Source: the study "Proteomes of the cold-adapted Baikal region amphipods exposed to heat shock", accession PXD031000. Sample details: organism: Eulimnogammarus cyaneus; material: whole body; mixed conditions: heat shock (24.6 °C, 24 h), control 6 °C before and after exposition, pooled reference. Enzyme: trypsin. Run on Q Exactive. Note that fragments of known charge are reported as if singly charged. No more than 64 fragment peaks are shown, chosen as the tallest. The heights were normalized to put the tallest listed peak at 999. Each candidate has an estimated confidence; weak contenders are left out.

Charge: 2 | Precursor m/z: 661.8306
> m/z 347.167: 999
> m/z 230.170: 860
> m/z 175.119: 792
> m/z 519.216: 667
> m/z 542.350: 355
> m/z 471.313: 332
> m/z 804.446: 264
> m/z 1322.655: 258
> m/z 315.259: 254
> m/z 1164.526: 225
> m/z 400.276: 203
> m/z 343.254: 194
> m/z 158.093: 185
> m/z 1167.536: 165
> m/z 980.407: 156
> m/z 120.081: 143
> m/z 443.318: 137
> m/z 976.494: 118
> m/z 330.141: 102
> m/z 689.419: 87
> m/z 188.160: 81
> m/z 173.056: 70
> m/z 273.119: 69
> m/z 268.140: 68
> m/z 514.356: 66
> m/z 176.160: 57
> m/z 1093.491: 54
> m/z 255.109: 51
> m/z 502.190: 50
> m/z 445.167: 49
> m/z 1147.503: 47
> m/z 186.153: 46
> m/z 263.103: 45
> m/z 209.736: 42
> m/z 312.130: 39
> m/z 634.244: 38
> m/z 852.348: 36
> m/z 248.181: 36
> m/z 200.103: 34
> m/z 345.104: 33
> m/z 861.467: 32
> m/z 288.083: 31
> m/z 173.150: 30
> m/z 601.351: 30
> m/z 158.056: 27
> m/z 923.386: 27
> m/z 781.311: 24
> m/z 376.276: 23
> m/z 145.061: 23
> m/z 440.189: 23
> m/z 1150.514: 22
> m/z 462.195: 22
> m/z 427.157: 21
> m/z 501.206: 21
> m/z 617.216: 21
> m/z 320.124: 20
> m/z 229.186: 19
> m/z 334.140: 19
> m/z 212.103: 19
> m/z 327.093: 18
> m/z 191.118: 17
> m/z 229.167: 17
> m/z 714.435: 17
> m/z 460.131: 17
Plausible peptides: {"[TMT6plex]-IGAAFDGDGDR": "weak", "[TMT6plex]-LGAAFDGDGDR": "weak"}
These differ only by I and L, which have the same mass.
Fragment ions under the best match: F immonium 120.081 | int. DG-28 145.061 | y1-17 158.093 | int. DG 173.056 | y1 175.119 | int. GAA 200.103 | tag ion 230.170 | int. FD 263.103 | y2-17 273.119 | int. DGD 288.083 | a1 315.259 | int. FDG 320.124 | y3-17 330.141 | int. AFD 334.140 | b1 343.254 | int. DGDG 345.104 | y3 347.167 | b2 400.276 | a3 443.318 | y4-17 445.167 | y4 462.195 | b3 471.313 | y5-18 501.206 | y5-17 502.190 | a4 514.356 | y5 519.216 | b4 542.350 | y6-17 617.216 | y6 634.244 | b5 689.419 | y7 781.311 | b6 804.446 | y8 852.348 | b7 861.467 | y9 923.386 | b8 976.494 | y10 980.407 | precursor 1322.655